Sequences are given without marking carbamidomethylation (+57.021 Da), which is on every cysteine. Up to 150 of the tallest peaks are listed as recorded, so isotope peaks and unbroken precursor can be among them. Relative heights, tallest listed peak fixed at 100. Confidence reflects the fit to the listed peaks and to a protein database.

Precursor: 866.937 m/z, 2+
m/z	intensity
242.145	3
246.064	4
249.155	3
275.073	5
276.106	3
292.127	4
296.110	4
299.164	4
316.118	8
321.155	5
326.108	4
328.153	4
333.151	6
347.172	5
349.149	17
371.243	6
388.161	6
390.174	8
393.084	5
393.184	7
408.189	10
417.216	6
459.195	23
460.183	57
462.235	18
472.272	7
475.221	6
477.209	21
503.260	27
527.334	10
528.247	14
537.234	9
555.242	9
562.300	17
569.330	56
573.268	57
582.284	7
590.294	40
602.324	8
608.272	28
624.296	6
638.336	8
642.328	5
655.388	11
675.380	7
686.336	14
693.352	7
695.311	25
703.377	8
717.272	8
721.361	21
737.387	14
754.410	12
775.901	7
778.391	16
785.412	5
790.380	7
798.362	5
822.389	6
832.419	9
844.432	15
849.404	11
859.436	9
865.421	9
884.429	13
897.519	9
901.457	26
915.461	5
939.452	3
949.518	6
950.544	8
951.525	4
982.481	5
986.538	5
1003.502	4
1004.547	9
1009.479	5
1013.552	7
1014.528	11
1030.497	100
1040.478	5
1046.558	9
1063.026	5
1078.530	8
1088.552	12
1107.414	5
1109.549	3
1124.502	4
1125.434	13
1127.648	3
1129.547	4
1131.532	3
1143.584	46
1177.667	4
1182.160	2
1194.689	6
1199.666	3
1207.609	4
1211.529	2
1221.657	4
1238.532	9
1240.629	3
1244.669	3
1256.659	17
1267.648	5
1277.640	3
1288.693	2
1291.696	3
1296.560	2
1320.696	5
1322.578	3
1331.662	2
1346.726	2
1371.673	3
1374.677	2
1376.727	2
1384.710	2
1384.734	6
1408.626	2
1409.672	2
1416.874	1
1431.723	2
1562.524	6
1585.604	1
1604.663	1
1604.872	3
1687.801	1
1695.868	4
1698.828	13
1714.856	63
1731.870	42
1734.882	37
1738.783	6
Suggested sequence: QGYQLIEGNQVLHSF (confidence 0.99)
Theoretical neutral mass: 1731.8580 Da
Bond coverage: 10 of 14
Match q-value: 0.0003
Protein match: Complement C1r subcomponent (C1R, P00736)
Position in protein: 340-354
Species: Homo sapiens
Observed mass: 1731.859 Da
Peptide ends: one end was not made by the enzyme
Stretches of unproven order: Q1-Y3, H13-F15
Ion assignments:
321.155 → a3
349.149 → b3
390.174 → y3
459.195 → b4-H2O
460.183 → b4-NH3
462.235 → internal-GYQL
477.209 → b4
503.260 → y4
562.300 → a5
573.268 → b5-NH3
590.294 → b5
602.324 → y5
675.380 → a6
703.377 → b6
832.419 → b7
844.432 → y7
884.429 → y8-NH3
901.457 → y8
1003.502 → b9
1030.497 → y9
1131.532 → b10
1143.584 → y10
1256.659 → y11
1384.734 → y12

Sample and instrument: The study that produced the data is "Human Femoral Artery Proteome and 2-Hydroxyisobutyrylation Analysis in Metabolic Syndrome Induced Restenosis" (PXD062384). The sample material stems from Homo sapiens. Protease: trypsin. The data come from timsTOF Pro. The peak lists were processed by MaxQuant, which moves fragments of known charge to their 1+ m/z.